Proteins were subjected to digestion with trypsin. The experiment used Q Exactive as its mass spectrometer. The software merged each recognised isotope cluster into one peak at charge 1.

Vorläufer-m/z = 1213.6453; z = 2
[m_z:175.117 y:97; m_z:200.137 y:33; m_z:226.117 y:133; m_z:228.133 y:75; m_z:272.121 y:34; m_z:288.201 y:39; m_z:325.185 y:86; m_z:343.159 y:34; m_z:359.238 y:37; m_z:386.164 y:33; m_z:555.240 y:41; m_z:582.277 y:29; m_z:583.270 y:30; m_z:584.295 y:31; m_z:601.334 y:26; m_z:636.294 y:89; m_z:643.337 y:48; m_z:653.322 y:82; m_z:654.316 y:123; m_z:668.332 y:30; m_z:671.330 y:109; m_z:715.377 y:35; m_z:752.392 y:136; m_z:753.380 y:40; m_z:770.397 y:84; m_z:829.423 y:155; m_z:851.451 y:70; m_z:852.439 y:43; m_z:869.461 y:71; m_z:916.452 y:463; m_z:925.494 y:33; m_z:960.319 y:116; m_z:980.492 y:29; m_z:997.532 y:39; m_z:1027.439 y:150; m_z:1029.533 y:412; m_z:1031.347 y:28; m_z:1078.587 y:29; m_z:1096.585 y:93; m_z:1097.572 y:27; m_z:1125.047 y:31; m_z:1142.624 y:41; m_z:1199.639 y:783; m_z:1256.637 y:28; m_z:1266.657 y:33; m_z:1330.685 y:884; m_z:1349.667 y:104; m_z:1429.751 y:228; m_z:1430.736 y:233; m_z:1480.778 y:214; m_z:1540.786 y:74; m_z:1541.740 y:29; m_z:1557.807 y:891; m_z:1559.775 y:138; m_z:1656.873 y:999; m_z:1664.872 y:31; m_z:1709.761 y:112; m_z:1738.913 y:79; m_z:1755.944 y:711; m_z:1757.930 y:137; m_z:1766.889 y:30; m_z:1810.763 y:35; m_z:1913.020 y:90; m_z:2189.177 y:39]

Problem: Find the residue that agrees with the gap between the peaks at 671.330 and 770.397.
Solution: The gap amounts to 99.067; the matching residue is valine (V) at residue mass 99.068.

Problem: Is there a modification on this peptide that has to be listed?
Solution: None.

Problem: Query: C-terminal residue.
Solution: Arginine [R].

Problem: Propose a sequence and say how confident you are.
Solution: ATLNDGVVVQVMGLLSNNNQALR
Probability correct: 99%
Lower-ranked matches: none found

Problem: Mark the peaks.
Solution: 175.117 y1 +R, 288.201 y2 +L, 359.238 y3 +A, 601.334 y5 +NQ, 715.377 y6 +N, 829.423 y7 +N, 916.452 y8 +S, 1029.533 y9 +L, 1142.624 y10 +L, 1199.639 y11 +G, 1330.685 y12 +M, 1429.751 y13 +V, 1557.807 y14 +Q, 1656.873 y15 +V, 1755.944 y16 +V, 671.330 b7, 770.397 b8 +V, 869.461 b9 +V, 997.532 b10 +Q, 1096.585 b11 +V, 1540.786 y14-NH3, 1738.913 y16-NH3, 555.240 b6-NH3, 653.322 b7-H2O, 752.392 b8-H2O, 753.380 b8-NH3, 851.451 b9-H2O, 852.439 b9-NH3, 980.492 b10-NH3, 1078.587 b11-H2O, 1266.657 b13-H2O, 643.337 a7, 200.137 internal LN-CO, 228.133 internal LN, 272.121 internal DGV, 343.159 internal LND, 386.164 internal NDGV

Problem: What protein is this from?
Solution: Ras GTPase-activating protein-binding protein 1 (G3BP1, Q13283), residues 84 to 106.